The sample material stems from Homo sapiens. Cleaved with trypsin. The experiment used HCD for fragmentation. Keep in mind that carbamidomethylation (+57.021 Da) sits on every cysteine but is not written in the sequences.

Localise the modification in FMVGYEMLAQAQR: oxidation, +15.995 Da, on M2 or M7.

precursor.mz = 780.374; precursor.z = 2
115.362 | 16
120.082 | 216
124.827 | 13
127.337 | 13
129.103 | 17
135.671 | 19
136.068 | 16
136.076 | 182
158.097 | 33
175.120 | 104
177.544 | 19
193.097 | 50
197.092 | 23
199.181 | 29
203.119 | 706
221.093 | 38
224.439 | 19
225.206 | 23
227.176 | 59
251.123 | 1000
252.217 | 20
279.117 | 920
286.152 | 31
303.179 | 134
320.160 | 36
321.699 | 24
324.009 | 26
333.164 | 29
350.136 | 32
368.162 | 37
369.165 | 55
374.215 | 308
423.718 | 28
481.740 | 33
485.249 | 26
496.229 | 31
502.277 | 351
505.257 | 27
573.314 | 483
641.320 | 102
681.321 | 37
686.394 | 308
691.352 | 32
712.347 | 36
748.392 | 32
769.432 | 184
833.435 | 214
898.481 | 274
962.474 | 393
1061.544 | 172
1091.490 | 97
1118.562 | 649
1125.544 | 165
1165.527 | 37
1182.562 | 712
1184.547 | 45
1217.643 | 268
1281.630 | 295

Site = M7; peptide = FMVGYEM[Oxidation]LAQAQR. Ion evidence (b2 at 279.117, y8 at 962.474 and y10 at 1182.562) fits M7, not M2.

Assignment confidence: near certain
Marked peaks: 120.082 is Imm-F, 136.076 is Imm-Y, 175.120 is y1, 193.097 is internal GY-CO, 221.093 is internal GY, 251.123 is a2, 279.117 is b2, 286.152 is y2-NH3, 303.179 is y2, 320.160 is internal VGY, 350.136 is internal GYE, 374.215 is y3, 481.740 is y8++, 485.249 is y4-NH3, 502.277 is y4, 573.314 is y5, 641.320 is y11++, 686.394 is y6, 769.432 is y7-CH4SO, 833.435 is y7, 898.481 is y8-CH4SO, 962.474 is y8, 1061.544 is y9-CH4SO, 1118.562 is y10-CH4SO, 1125.544 is y9, 1165.527 is y10-NH3, 1182.562 is y10, 1281.630 is y11